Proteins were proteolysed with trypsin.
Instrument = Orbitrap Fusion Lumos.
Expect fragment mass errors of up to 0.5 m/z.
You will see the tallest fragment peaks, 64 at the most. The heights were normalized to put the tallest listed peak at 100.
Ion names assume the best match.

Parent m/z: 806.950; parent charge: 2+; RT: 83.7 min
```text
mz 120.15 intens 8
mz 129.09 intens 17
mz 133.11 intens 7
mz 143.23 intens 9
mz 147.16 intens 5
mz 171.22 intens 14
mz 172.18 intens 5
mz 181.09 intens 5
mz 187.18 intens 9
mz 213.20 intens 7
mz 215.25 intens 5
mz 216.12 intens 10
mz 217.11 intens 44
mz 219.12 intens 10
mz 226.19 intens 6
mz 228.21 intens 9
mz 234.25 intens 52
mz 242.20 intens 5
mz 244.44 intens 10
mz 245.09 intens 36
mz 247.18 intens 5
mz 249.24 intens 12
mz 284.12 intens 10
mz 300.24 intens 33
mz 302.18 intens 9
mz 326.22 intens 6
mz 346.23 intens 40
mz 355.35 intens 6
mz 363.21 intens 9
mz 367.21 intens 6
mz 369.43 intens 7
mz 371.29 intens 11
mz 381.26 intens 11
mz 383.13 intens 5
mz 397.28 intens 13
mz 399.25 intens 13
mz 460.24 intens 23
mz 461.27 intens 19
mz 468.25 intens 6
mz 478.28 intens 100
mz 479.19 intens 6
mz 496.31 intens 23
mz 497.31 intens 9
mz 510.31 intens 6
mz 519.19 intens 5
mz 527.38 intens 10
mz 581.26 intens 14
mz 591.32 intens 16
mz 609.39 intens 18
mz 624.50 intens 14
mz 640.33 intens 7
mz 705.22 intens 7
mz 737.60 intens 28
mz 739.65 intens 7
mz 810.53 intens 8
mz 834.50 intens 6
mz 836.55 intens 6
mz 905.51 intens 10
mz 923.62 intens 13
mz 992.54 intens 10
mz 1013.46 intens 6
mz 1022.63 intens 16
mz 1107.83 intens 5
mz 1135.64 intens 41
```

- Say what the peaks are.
  - 478.28: y4
- 234.25: y2
- 217.11: y2-17
- 1135.64: b11
- 300.24: b3
- 460.24: y4-18
- 1022.63: b10
- 591.32: y5
- 171.22: b2
- 624.50: b6
- 923.62: b9
- 399.25: b4
- 381.26: y3 or b4-18
- 371.29: a4
- 905.51: b9-18
- 527.38: b5
- 216.12: y2-18
- 143.23: a2
- 363.21: y3-18
- 120.15: Imm-F
- 810.53: b8
- 133.11: y1
- 510.31: b5-17
- 479.19: y4+i
- 1107.83: a11

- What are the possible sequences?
  - GIEVKPGEIVIPFTN [99%]

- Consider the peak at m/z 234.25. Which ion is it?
  At m/z 234.25: y2, corresponding to the last 2 residues (TN), charge 1+.

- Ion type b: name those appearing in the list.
  b2, b3, b4, b5, b6, b8, b9, b10 and b11.

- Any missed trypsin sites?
  No missed cleavages.

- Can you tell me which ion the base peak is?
  The signal at m/z 478.28 is annotated y4: the last 4 residues (PFTN), charge 1+.